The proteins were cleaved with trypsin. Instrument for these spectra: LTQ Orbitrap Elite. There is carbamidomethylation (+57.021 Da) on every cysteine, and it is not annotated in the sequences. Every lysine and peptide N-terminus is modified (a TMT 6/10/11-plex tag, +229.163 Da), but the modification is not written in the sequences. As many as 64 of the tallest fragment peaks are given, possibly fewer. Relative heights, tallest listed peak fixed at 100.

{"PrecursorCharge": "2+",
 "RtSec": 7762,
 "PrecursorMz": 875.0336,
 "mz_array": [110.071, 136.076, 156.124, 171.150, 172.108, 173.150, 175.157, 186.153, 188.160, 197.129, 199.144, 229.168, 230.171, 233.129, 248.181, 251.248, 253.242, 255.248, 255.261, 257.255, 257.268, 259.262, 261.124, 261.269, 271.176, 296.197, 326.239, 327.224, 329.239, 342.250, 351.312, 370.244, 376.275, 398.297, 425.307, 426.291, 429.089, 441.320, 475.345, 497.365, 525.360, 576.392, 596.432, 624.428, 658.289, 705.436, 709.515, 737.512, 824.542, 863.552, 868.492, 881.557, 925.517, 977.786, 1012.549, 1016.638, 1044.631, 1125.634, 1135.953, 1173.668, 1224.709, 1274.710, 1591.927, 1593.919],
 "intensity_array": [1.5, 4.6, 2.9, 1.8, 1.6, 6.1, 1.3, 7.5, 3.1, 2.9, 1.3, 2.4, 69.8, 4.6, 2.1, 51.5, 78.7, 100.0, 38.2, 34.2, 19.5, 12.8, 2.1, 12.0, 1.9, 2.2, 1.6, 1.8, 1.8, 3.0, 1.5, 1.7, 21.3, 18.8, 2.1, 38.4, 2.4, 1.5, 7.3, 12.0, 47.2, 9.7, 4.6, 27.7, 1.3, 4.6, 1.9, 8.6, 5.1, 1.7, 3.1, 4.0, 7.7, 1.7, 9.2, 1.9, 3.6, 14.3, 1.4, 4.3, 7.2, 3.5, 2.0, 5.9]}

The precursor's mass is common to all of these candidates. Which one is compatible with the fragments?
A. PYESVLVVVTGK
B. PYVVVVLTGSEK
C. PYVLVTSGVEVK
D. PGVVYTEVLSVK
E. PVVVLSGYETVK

Select E (PVVVLSGYETVK).

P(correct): 99%
Interpreted peaks: 376.275 is y1, 475.345 is y2, 576.392 is y3, 705.436 is y4, 868.492 is y5, 925.517 is y6, 1012.549 is y7, 1125.634 is y8, 1224.709 is y9, 327.224 is b1, 426.291 is b2, 525.360 is b3, 624.428 is b4, 737.512 is b5, 824.542 is b6, 881.557 is b7, 1044.631 is b8, 1173.668 is b9, 1274.710 is b10, 863.552 is b7-H2O, 398.297 is a2, 497.365 is a3, 596.432 is a4, 709.515 is a5, 1016.638 is a8, 136.076 is immonium Y, 230.171 is cleaved tag